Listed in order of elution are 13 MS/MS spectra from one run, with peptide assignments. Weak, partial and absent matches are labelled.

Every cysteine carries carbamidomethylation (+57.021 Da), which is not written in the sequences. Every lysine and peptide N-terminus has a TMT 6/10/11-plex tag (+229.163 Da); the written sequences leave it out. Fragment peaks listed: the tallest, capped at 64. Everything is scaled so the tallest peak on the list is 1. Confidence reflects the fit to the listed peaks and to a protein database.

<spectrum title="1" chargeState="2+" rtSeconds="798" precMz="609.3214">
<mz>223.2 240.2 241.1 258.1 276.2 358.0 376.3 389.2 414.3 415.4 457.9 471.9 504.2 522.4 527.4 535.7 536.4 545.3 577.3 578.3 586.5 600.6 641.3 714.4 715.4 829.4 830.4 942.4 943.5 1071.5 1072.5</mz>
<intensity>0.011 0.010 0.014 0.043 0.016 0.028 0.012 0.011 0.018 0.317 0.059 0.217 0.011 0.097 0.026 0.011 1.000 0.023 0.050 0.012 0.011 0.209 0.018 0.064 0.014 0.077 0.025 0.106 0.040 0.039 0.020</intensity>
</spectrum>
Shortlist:
  AIYHDLEQ [99%]
Peak identities: 258.1 (y2-H2O), 276.2 (y2), 389.2 (y3), 414.3 (b2), 415.4 (b5 2+), 471.9 (b6 2+), 536.4 (b7 2+), 577.3 (b3), 578.3 (b3 iso1), 600.6 (precursor-H2O 2+), 714.4 (b4), 715.4 (b4 iso1), 829.4 (b5), 830.4 (b5 iso1), 942.4 (b6), 943.5 (b6 iso1), 1071.5 (b7), 1072.5 (b7 iso1)

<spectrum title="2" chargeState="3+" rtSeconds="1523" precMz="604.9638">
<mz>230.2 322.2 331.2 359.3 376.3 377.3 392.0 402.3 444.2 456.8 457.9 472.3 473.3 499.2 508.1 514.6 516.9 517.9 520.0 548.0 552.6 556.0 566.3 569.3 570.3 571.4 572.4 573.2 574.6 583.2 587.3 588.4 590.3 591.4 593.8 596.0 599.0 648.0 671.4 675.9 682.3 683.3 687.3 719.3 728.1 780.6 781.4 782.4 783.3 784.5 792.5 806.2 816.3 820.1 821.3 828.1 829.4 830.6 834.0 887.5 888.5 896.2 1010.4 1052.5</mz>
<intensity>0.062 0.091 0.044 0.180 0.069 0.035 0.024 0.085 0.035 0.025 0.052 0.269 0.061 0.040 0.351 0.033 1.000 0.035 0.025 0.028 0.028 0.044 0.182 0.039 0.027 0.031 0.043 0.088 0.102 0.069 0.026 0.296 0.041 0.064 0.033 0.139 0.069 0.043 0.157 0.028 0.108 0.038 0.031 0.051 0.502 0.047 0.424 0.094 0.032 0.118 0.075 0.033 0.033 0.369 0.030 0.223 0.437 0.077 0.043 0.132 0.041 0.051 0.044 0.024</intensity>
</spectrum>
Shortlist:
  ELPPDQAEYCIAR and a sodium ion in place of a proton (+21.982 Da), position not fixed by the fragments [90%]
Peak identities: 331.2 (a1), 359.3 (y3), 472.3 (b2), 473.3 (b2 iso1), 516.9 (y8 2+), 566.3 (b8 2+), 569.3 (b3), 574.6 (y9 2+), 671.4 (y11 2+), 682.3 (y5), 683.3 (y5 iso1), 728.1 (y12 2+ or b10 2+), 781.4 (b5), 782.4 (b5 iso1), 784.5 (b11 2+), 820.1 (b12 2+)

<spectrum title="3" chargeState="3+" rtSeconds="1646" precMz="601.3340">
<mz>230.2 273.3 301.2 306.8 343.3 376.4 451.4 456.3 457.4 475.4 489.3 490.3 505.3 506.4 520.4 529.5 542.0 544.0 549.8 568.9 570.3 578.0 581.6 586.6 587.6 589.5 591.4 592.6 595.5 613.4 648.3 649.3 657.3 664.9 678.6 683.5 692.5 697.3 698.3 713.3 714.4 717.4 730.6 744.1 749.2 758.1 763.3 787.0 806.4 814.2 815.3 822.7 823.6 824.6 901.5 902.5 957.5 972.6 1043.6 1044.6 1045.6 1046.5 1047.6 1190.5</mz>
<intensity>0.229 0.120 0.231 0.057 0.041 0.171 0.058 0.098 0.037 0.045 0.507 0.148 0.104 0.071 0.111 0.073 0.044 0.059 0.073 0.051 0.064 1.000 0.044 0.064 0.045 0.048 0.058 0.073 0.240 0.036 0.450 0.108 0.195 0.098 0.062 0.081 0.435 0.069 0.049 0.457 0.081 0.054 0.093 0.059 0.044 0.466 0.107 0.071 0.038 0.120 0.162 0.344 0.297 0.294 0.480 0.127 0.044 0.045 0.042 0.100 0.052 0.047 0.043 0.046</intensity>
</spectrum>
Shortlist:
  ILRPGGSEDASAMLR [90%]
Peak identities: 306.8 (b3 2+), 343.3 (b1), 456.3 (b2), 457.4 (b2 iso1), 520.4 (b8 2+), 578.0 (b9 2+), 613.4 (b10 2+), 648.3 (y6), 649.3 (y6 iso1), 657.3 (b11 2+), 664.9 (y13-H2O 2+), 683.5 (b12-H2O 2+), 692.5 (b12 2+), 730.6 (y14 2+), 758.1 (b13 2+), 763.3 (y7), 814.2 (b14 2+), 1190.5 (y12)

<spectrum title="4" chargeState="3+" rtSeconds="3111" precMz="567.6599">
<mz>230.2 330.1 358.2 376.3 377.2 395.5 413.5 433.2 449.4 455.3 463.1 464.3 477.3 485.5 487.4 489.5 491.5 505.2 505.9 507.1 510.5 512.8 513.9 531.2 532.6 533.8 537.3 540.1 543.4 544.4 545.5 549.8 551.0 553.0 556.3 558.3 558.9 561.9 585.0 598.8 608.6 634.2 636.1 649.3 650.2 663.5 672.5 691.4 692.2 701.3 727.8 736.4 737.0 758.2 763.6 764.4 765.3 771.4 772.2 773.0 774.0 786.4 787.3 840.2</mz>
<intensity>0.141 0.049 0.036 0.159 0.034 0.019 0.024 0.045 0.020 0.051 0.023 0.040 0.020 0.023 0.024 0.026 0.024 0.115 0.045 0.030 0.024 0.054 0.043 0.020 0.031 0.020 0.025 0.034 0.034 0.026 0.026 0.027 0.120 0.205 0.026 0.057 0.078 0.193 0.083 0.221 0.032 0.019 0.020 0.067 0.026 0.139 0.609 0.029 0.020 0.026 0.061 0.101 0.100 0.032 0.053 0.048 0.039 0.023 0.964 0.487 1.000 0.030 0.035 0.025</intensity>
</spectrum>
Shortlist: no peptide assigned

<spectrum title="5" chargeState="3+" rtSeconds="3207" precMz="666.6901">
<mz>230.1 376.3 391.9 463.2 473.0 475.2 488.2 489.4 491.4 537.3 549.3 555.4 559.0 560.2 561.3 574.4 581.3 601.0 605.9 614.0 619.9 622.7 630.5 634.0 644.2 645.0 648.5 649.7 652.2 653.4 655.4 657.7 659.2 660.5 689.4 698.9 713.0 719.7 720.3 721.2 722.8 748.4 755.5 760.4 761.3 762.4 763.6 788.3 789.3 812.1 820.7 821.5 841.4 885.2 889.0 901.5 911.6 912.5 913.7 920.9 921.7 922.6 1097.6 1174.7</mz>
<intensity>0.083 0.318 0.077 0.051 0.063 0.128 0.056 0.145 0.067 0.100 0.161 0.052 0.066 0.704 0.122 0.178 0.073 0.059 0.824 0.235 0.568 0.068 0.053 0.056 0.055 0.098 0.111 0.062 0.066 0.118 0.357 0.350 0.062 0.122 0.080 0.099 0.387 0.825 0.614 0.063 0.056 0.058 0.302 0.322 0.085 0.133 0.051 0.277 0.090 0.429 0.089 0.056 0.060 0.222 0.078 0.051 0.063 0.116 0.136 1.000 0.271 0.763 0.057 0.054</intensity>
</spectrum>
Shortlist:
  SQDVELWEGEVVK with a sodium ion in place of a proton (+21.982 Da); the site is not settled [90%]
Peak identities: 376.3 (y1), 475.2 (y2), 549.3 (y7 2+), 560.2 (b3), 561.3 (b3 iso1), 574.4 (y3), 605.9 (y8 2+), 619.9 (b8 2+), 648.5 (b9 2+), 659.2 (b4), 713.0 (b10 2+), 719.7 (y10 2+), 760.4 (y5), 761.3 (y5 iso1), 762.4 (b11 2+), 788.3 (b5), 789.3 (b5 iso1), 812.1 (b12 2+), 841.4 (y12 2+), 901.5 (b6), 1097.6 (y7)

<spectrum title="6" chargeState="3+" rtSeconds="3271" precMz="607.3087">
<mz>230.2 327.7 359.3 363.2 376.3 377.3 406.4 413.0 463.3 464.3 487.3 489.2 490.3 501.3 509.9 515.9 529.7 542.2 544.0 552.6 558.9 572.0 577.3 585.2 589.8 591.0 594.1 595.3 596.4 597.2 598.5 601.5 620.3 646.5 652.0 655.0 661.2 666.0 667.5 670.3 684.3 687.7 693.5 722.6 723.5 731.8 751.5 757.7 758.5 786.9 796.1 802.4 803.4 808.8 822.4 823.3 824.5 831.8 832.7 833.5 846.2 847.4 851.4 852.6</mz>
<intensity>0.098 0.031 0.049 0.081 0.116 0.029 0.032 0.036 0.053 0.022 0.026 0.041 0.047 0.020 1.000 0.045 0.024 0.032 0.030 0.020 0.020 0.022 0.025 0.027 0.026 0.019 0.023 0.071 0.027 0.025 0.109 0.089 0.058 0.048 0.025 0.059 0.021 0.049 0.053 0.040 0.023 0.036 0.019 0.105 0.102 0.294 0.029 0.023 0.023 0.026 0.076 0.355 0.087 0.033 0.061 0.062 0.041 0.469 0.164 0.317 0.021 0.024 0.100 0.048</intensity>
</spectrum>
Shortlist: none found

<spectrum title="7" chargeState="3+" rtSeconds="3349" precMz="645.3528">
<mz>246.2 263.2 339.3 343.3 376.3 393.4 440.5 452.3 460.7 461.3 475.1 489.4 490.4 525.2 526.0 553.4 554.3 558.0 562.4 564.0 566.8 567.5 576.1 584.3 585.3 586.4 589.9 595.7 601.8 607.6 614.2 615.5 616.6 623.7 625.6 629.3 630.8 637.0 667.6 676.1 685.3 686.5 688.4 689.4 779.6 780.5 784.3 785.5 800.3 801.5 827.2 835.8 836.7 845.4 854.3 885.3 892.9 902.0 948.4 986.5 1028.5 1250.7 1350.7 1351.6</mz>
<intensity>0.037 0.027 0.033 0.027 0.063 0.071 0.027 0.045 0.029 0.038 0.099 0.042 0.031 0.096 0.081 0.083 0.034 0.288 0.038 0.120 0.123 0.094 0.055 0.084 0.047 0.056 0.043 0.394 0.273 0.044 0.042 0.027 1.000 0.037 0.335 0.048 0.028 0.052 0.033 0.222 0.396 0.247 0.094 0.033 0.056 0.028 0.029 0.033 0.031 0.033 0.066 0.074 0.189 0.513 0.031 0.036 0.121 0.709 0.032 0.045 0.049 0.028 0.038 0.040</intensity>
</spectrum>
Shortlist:
  LSGSNPYTTVTPQIIN [90%]
Peak identities: 246.2 (y2), 343.3 (b1), 525.2 (b8 2+), 566.8 (b9-H2O 2+), 584.3 (y5), 616.6 (b10-H2O 2+), 625.6 (b10 2+), 676.1 (b11 2+), 685.3 (y6), 688.4 (b5), 689.4 (b5 iso1), 784.3 (y7), 785.5 (b6), 845.4 (b14 2+), 885.3 (y8), 892.9 (b15-H2O 2+ or b15-NH3 2+), 948.4 (b7), 986.5 (y9), 1350.7 (b11), 1351.6 (b11 iso1)

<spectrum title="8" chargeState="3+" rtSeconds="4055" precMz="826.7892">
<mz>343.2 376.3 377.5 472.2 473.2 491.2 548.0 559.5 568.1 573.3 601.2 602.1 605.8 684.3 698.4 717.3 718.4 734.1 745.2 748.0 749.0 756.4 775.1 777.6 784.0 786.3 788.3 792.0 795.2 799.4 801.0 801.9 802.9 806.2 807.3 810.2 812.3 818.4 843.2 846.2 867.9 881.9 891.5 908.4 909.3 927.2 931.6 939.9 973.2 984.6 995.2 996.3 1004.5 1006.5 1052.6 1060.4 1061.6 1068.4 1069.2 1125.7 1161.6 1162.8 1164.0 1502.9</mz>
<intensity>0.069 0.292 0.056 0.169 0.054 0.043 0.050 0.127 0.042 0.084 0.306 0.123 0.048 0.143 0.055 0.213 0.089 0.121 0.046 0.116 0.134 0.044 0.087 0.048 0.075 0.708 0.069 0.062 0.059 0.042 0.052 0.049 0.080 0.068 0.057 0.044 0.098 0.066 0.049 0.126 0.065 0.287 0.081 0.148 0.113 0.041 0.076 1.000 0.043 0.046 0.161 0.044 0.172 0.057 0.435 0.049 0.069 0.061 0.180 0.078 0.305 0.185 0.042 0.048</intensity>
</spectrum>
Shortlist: unassigned

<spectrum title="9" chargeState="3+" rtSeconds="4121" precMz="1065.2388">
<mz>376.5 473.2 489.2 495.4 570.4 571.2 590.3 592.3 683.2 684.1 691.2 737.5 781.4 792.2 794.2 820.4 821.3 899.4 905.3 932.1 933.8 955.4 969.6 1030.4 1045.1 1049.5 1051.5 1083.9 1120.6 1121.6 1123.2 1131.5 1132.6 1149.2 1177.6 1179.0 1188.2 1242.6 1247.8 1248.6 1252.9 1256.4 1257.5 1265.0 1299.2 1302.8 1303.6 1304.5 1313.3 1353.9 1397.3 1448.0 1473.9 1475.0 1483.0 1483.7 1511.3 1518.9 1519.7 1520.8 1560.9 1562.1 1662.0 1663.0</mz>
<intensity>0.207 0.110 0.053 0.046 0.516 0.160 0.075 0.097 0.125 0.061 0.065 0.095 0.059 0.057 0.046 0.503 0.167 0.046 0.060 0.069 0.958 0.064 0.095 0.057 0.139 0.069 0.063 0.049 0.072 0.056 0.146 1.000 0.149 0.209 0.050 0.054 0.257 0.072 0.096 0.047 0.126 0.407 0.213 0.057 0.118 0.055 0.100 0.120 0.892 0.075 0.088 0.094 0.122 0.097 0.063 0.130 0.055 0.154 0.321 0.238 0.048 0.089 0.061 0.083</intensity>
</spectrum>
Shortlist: none found

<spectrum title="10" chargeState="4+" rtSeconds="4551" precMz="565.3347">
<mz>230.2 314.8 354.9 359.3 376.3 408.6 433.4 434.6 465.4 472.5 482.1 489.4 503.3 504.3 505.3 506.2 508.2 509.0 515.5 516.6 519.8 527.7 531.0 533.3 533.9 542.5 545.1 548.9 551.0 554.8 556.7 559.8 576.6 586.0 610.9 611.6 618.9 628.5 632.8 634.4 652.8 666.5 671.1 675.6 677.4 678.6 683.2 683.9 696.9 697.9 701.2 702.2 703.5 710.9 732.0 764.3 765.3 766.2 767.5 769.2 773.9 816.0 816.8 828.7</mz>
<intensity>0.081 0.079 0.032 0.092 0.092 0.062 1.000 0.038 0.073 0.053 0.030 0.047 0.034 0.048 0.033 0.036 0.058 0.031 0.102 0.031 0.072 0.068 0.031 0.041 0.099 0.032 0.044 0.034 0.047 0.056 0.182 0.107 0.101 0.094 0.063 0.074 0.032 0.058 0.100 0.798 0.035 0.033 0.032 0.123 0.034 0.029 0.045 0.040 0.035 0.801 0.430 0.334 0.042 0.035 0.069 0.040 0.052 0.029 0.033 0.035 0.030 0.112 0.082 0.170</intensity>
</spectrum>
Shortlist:
  EIRPALELLEPIEQK and a sodium ion in place of a proton (+21.982 Da), position not fixed by the fragments [90%]
Peak identities: 359.3 (b1), 376.3 (y1), 433.4 (y5 2+), 504.3 (y2), 576.6 (b8 2+), 628.5 (b3), 632.8 (b9 2+), 634.4 (y14 3+), 675.6 (y9 2+), 697.9 (b10 2+), 816.0 (y12 2+)

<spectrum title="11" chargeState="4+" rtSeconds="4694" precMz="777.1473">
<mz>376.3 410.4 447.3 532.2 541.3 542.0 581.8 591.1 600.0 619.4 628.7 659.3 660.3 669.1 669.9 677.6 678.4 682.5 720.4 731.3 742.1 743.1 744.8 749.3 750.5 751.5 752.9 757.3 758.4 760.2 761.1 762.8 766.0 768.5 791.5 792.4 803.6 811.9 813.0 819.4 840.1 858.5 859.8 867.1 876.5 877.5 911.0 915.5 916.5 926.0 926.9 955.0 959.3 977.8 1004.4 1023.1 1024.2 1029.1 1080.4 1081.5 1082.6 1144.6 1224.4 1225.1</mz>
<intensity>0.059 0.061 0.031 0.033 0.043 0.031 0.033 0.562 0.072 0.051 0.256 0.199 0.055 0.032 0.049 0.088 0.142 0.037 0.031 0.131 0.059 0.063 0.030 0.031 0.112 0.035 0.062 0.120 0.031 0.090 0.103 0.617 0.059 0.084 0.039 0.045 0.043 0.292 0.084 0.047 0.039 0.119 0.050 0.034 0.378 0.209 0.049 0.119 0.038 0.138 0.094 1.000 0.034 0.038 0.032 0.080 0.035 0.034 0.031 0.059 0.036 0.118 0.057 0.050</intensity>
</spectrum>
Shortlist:
  LEGDLTGPSVGVEVPDVELECPDAK plus a sodium ion in place of a proton (+21.982 Da), site not determined [90%]
Peak identities: 376.3 (y1), 447.3 (y2), 659.3 (y4), 660.3 (y4 iso1), 677.6 (b12 2+), 757.3 (b5), 758.4 (b5 iso1), 762.8 (y11 2+), 811.9 (y12 2+), 819.4 (y5), 858.5 (b6), 876.5 (y13 2+), 915.5 (b7), 916.5 (b7 iso1), 926.0 (y14 2+), 1023.1 (b18 2+), 1144.6 (b20 2+)

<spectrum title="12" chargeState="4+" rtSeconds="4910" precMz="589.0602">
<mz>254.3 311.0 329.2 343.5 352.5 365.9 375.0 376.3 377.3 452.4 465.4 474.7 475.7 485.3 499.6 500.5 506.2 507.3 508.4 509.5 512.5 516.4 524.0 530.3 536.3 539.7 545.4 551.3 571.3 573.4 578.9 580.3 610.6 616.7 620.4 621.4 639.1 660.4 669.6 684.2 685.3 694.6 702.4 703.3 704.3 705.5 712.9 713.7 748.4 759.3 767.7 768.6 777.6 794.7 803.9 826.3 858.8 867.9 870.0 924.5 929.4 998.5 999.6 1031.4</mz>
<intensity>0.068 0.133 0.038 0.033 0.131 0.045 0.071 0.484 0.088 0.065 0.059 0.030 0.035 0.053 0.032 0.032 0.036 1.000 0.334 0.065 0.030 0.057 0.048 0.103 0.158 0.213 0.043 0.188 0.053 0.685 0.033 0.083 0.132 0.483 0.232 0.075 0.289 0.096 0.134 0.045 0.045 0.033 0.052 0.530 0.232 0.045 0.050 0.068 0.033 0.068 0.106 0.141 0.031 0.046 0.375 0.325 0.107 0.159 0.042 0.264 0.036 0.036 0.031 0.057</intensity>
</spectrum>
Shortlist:
  PGTMSPESFLEEAQIMK [99%]
Peak identities: 376.3 (y1), 377.3 (y1 iso1), 485.3 (b3), 507.3 (y2), 508.4 (y2 iso1), 573.4 (b9-H2O 2+), 620.4 (y3), 621.4 (y3 iso1), 639.1 (b10 2+), 660.4 (y9-H2O 2+), 669.6 (y9 2+), 703.3 (b11 2+ or b5), 712.9 (y10 2+), 748.4 (y4), 767.7 (b12 2+), 777.6 (y11 2+), 826.3 (y12 2+), 924.5 (b15 2+), 929.4 (b7), 998.5 (b8-H2O)

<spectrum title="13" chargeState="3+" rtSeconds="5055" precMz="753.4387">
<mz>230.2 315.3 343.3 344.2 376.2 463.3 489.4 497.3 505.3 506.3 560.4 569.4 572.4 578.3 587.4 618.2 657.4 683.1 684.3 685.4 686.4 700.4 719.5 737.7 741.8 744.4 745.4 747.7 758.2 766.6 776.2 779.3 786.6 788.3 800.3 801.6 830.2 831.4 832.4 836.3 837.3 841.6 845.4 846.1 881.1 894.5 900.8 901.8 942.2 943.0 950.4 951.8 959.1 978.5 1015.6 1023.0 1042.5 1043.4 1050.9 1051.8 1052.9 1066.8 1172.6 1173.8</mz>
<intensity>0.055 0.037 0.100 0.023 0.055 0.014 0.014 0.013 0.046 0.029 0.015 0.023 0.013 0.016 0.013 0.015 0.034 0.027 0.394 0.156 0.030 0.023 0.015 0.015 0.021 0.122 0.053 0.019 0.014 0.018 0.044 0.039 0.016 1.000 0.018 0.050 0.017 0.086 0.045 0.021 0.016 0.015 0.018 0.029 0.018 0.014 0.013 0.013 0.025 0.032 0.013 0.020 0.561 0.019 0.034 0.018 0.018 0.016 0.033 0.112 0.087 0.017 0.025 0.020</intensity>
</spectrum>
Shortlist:
  LPEDPLLSGLLDSPALK with a sodium ion in place of a proton (+21.982 Da); the site is not settled [90%]
Peak identities: 315.3 (a1), 343.3 (b1), 376.2 (y1), 569.4 (b3), 657.4 (y4), 683.1 (y11 2+), 684.3 (b4), 685.4 (b4 iso1), 744.4 (y5), 745.4 (y5 iso1), 788.3 (y13 2+), 801.6 (b13 2+), 942.2 (b16 2+)

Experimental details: Sample species: Homo sapiens. Sample conditions: material: cells (streptavidin-enriched proximity-labeled proteins); genotype: doxycycline-inducible AT1R-APEX overexpression; extract: biotin-streptavidin enrichment; method: TMT multiplexed labeling, Orbitrap. enzyme=trypsin. Fragmentation used: CID. Fragment m/z values are accurate only to about 0.5.